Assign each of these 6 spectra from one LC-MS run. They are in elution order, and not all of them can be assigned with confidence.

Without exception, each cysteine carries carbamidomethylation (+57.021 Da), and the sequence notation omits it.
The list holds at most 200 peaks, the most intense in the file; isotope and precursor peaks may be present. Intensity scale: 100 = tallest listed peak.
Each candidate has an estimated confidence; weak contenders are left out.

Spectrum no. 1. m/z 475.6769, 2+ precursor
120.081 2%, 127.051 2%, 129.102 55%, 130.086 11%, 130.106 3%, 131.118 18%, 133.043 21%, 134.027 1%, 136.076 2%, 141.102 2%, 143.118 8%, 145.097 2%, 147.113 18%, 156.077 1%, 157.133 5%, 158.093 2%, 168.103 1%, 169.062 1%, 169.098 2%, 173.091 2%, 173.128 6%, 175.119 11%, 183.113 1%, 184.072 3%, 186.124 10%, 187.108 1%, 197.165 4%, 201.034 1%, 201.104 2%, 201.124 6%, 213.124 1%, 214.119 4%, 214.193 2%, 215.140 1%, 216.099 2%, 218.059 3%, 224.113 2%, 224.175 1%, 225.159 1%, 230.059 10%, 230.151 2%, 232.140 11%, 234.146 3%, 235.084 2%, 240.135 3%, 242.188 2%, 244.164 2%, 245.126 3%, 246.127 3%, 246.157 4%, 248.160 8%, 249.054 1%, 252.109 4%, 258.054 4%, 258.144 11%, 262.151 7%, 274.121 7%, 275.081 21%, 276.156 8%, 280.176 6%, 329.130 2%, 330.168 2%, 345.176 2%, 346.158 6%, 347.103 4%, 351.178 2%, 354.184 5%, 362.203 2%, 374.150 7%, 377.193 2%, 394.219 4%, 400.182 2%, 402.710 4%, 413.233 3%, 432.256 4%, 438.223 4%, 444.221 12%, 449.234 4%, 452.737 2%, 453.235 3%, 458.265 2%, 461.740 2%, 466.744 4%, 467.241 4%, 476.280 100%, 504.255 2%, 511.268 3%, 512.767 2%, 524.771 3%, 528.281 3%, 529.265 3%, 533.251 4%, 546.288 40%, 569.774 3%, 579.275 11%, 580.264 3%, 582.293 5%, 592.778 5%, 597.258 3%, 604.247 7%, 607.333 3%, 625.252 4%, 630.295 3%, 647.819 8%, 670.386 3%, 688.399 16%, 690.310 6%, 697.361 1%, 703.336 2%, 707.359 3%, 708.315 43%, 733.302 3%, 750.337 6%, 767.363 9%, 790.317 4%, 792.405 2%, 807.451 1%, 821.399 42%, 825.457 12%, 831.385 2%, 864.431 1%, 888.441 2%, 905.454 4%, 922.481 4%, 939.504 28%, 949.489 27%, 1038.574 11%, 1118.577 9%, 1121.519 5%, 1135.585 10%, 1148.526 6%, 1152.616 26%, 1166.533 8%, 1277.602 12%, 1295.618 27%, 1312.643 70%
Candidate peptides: {"CGQ(+0.98)CPDGR": "85%"}
Modifications: deamidation on Q3
Theoretical neutral mass: 949.3382 Da
Protein's organism: Homo sapiens
Peak labels: a1 at 133.04, y1-NH3 at 158.09, y1 at 175.12, b2 at 218.06, y2 at 232.14, b3 at 347.10, y4 at 444.22, y5 at 604.25, y6 at 733.30, y7 at 790.32

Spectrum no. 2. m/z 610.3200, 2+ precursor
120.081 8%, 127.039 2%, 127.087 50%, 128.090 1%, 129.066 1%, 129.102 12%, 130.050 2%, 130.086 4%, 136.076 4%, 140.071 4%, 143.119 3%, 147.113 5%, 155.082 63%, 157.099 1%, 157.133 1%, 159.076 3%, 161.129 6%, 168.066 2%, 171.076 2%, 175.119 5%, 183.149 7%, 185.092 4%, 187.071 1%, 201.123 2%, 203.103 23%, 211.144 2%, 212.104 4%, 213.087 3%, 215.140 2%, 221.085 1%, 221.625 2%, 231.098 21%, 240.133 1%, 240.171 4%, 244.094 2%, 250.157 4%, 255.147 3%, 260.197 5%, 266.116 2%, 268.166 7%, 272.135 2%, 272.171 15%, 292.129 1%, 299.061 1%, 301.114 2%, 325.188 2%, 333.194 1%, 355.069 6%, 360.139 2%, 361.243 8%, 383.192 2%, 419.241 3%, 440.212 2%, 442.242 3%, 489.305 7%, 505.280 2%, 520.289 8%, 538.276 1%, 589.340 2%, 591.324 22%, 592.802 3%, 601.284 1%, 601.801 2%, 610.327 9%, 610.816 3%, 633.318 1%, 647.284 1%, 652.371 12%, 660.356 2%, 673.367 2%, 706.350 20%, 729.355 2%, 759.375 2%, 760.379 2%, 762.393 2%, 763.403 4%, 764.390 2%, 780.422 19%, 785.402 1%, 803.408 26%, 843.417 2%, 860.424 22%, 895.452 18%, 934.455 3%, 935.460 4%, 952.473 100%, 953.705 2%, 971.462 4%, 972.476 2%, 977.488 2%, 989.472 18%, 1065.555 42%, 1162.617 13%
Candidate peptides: no confident match

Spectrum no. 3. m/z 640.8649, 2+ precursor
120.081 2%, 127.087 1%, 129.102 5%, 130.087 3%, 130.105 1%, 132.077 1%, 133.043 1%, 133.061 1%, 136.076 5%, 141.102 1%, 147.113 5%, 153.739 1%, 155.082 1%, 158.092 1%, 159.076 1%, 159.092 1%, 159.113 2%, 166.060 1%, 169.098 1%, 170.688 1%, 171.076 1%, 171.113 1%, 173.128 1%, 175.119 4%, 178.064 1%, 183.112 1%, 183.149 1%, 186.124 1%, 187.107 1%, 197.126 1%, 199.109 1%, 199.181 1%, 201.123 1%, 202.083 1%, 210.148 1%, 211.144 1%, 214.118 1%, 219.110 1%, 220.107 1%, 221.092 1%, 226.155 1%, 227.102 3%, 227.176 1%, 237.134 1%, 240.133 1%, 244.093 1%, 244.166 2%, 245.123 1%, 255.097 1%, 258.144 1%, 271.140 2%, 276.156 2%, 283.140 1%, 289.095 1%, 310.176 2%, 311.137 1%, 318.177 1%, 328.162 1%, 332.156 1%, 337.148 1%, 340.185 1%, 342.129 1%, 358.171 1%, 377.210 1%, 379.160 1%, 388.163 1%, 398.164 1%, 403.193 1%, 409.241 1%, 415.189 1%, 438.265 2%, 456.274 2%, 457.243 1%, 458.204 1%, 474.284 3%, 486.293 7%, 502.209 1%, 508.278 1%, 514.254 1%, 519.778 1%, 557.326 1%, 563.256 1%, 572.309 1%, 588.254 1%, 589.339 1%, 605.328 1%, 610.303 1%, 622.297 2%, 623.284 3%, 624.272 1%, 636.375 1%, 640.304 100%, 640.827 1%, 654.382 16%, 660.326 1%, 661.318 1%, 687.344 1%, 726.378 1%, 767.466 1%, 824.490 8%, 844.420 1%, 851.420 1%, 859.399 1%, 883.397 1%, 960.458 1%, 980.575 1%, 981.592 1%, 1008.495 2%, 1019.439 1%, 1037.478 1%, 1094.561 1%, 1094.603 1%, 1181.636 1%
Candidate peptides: {"VSNK(+27.99)GLPAPIEK": "90%"}
Modifications: formylation on K4
Theoretical neutral mass: 1279.7136 Da
Protein's organism: Homo sapiens
Peak labels: y1-H2O at 129.10, y1-NH3 at 130.09, y1-H2O iso1 at 130.11, y1 at 147.11, a2 at 159.11, b2-H2O at 169.10, b2 at 187.11, y2-H2O at 258.14, y2 at 276.16, b3-H2O at 283.14, int(NK(+27.99)G) at 328.16, int(PIE) at 340.19, int(SNK(+27.99)) at 358.17, b4 at 457.24, y4 at 486.29, int(PAPIE) at 508.28, b5 at 514.25, y5 at 557.33, y6-H2O at 636.38, y6 at 654.38, y7 at 767.47, y8 at 824.49, y9 at 980.58, y10 at 1094.60, y11 at 1181.64

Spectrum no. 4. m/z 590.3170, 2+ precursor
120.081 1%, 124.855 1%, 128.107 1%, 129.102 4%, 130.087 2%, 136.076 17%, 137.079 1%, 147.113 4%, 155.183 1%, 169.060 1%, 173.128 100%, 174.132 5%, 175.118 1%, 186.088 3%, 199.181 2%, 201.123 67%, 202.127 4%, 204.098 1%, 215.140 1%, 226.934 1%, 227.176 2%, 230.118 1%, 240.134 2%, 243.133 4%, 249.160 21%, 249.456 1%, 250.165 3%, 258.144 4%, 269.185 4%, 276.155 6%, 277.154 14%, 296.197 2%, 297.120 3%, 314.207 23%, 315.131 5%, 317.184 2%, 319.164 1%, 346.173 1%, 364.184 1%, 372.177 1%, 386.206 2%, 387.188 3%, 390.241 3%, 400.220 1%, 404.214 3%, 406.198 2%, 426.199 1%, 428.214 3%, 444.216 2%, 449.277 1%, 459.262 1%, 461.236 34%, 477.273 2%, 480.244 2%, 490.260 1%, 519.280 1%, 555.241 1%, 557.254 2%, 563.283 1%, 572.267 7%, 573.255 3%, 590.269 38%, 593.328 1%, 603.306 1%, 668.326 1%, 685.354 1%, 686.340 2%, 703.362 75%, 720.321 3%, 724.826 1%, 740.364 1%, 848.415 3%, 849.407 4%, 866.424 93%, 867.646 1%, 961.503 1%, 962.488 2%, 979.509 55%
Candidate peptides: {"SLLYLEGQEK": "99%"}
Modifications: none
Theoretical neutral mass: 1178.6183 Da
Protein's organism: Homo sapiens
Peak labels: y1-H2O at 129.10, y1-NH3 at 130.09, Y immonium at 136.08, Y immonium iso1 at 137.08, y1 at 147.11, a2 at 173.13, a2 iso1 at 174.13, int(GQ) at 186.09, int(LL-CO) at 199.18, b2 at 201.12, b2 iso1 at 202.13, int(LE-CO) at 215.14, int(LL) at 227.18, int(LE) at 243.13, int(LY-CO) at 249.16, int(LY-CO) iso1 at 250.17, y2-H2O at 258.14, y2 at 276.16, int(LY) at 277.15, b3-H2O at 296.20, int(EGQ-H2O) at 297.12, b3 at 314.21, int(EGQ) at 315.13, y3-H2O at 386.21, y3-NH3 at 387.19, int(LLY) at 390.24, y3 at 404.21, int(YLE) at 406.20, int(LEGQ) at 428.21, a4 at 449.28, b4-H2O at 459.26, y4 at 461.24, b4 at 477.27, y8++ at 490.26, int(LYLE) at 519.28, y5-H2O at 572.27, y5-NH3 at 573.26, y6-H2O at 685.35, y6-NH3 at 686.34, y6 at 703.36, y7-H2O at 848.42, y7-NH3 at 849.41, y7 at 866.42, y8-H2O at 961.50, y8-NH3 at 962.49, y8 at 979.51

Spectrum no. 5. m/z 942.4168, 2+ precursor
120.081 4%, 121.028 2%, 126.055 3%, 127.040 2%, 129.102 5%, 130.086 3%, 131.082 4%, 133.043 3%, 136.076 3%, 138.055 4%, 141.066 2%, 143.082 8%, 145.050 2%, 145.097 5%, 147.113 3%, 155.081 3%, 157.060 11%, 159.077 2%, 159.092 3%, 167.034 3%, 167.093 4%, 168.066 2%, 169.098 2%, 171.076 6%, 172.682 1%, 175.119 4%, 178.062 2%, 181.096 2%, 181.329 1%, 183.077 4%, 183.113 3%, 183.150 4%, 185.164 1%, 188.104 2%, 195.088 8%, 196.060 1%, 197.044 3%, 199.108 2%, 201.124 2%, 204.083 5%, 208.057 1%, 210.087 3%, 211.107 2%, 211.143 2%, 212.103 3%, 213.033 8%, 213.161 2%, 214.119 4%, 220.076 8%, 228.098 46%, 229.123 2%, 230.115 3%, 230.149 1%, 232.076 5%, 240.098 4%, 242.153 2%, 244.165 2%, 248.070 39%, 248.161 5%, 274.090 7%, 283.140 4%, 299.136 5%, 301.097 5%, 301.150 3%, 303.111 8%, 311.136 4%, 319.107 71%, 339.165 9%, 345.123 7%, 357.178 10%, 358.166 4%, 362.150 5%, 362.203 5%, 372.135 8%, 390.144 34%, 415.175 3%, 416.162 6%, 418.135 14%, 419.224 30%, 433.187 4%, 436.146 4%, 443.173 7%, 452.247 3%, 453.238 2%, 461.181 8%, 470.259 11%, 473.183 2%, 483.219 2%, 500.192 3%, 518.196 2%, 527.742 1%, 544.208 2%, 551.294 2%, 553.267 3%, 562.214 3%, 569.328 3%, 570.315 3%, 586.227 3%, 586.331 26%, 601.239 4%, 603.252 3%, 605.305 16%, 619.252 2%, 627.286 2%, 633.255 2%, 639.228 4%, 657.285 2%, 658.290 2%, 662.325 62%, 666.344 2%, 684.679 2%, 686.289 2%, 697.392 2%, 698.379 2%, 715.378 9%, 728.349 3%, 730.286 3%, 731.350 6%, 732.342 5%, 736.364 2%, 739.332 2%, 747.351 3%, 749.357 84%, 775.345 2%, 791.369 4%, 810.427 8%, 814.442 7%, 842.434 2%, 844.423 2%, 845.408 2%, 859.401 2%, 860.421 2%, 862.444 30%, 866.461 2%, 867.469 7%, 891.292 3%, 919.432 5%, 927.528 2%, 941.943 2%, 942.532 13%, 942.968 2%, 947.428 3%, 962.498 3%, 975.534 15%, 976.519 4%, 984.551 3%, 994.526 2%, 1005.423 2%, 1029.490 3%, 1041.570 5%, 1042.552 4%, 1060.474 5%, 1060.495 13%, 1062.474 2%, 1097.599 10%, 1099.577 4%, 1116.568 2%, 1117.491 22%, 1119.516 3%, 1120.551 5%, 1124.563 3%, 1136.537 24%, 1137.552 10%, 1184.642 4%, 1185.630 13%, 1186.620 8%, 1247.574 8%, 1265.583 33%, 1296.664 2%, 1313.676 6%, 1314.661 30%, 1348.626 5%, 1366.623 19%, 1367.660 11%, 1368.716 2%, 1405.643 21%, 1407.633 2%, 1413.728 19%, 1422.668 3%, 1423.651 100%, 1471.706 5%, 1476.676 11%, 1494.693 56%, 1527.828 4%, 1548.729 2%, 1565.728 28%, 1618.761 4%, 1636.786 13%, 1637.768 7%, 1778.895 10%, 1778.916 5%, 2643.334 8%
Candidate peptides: no reliable match

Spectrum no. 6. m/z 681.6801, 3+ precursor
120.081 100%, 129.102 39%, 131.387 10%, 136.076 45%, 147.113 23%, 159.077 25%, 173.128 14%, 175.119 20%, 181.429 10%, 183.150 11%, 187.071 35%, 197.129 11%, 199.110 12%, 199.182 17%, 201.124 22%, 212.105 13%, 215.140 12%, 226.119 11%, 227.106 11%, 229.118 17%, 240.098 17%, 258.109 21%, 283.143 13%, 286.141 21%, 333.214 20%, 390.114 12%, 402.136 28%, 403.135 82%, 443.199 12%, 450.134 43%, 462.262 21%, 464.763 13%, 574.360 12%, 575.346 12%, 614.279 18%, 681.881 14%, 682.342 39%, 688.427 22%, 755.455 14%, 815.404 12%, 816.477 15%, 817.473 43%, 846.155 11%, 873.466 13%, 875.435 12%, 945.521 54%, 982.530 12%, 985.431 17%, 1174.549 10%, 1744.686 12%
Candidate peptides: {"GQ(+0.98)VEQANQELQELIQ(+0.98)SVK": "98%"}
Modifications: deamidation on Q2 and deamidation on Q15
Theoretical neutral mass: 2042.0168 Da
Protein's organism: Homo sapiens
Peak labels: y1-H2O at 129.10, y1 at 147.11, a2 at 159.08, b2 at 187.07, b3 at 286.14, y3 at 333.21, y4 at 462.26, y5 at 575.35, b6 at 614.28, y6 at 688.43, y7 at 817.47, y8 at 945.52, b9 at 985.43

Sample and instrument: The origin of the sample is Homo sapiens. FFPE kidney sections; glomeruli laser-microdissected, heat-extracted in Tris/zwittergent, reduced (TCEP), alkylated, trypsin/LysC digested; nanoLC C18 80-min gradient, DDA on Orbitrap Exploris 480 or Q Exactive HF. Recorded for this sample: material: laser-microdissected glomeruli (FFPE kidney biopsy). Peptides were generated by digestion with trypsin.